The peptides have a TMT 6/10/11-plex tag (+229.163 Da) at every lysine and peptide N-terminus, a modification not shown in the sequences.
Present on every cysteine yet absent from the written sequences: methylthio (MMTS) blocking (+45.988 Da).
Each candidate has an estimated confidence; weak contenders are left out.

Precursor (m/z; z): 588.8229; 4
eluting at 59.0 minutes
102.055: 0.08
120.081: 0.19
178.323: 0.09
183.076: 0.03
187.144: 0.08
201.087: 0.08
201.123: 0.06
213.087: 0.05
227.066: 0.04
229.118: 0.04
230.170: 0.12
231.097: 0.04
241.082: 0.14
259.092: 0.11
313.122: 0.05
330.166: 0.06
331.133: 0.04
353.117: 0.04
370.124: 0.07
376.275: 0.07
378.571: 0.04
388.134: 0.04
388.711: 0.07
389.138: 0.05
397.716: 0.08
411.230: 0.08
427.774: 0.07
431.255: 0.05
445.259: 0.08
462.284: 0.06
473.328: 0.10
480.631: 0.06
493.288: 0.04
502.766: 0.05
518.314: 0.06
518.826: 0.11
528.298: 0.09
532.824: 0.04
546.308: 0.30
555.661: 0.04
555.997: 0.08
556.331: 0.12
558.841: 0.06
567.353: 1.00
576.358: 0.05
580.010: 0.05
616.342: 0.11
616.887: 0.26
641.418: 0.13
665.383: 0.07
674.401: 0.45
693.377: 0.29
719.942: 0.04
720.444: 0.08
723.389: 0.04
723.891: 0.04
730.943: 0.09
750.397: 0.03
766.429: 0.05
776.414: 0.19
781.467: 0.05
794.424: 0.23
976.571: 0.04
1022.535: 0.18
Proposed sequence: AGSTFTIDVPIS[+79.9663]GRPAPK - 99%
PTMs: phosphorylation on S12
Molecular formula: C97[13C]8H173N24[15N]2O32P
Intensity explained: 70%
Bond coverage: 11 of 17
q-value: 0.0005
Neutral mass: 2351.262 Da
Order taken from the database: A1-S3, P10-S12, G13-R14, P15-A16
Peaks accounted for:
* 376.275 = y1
* 473.328 = y2
* 641.418 = y4
* 427.774 = y6^2+
* 616.342 = y9^2+
* 411.230 = y9^3+
* 723.389 = y11^2+
* 445.259 = b3
* 546.308 = b4
* 693.377 = b5
* 794.424 = b6
* 1022.535 = b8
* 462.284 = y7-98^2+
* 518.826 = y8-98^2+
* 567.353 = y9-98^2+
* 616.887 = y10-98^2+
* 674.401 = y11-98^2+
* 730.943 = y12-98^2+
* 781.467 = y13-98^2+
* 528.298 = b4-18
* 776.414 = b6-18
* 518.314 = a4
* 665.383 = a5
* 766.429 = a6
* 201.123 = internal ID-28
* 229.118 = internal ID
* 330.166 = internal TID
* 120.081 = imm. F
* 230.170 = tag ion
* 723.891 = y11^2+ isotope

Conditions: The analysed material came from Mus musculus. The sample was digested using trypsin. The mass spectrometer was Orbitrap Fusion Lumos.